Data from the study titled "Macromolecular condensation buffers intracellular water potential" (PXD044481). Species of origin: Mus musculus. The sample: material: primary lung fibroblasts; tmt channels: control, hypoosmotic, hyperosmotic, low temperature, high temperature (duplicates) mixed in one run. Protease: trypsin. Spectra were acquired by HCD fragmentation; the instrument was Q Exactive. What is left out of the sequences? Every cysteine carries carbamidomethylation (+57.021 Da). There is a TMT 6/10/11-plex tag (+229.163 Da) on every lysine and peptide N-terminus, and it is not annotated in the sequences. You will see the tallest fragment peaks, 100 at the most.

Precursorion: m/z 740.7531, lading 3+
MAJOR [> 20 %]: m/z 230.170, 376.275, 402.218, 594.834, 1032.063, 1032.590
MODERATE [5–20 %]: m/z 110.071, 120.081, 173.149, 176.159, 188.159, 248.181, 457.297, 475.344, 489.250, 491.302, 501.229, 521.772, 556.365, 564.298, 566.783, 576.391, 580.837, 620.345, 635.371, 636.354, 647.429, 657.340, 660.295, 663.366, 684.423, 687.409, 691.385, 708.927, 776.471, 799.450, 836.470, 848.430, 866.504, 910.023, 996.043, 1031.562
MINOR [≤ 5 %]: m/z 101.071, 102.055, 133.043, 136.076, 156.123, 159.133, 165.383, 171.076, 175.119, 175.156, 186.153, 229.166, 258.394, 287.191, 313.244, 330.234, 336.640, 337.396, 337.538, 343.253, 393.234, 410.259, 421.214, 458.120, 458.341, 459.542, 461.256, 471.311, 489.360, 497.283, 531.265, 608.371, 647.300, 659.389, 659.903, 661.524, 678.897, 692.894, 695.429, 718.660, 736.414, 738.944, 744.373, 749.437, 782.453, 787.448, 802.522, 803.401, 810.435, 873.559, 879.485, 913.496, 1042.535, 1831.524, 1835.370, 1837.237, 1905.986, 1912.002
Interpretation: GDSPASSKPVSIN[-17.0265]YK (0.70) / none of these (0.30)
Neutral mass: 2219.237 Da
Marked peaks:
mz,ion
376.28,y(1)
636.35,y(3)
749.44,y(4)
836.47,y(5)
1032.59,y(7)
695.43,y(8)(2+)
738.94,y(9)(2+)
782.45,y(10)(2+)
866.50,y(12)(2+)
910.02,y(13)(2+)
287.19,b(1)
402.22,b(2)
489.25,b(3)
657.34,b(5)
744.37,b(6)
594.83,b(8)(2+)
692.89,b(10)(2+)
736.41,b(11)(2+)
461.26,a(3)
136.08,imm. Y
230.17,intact tag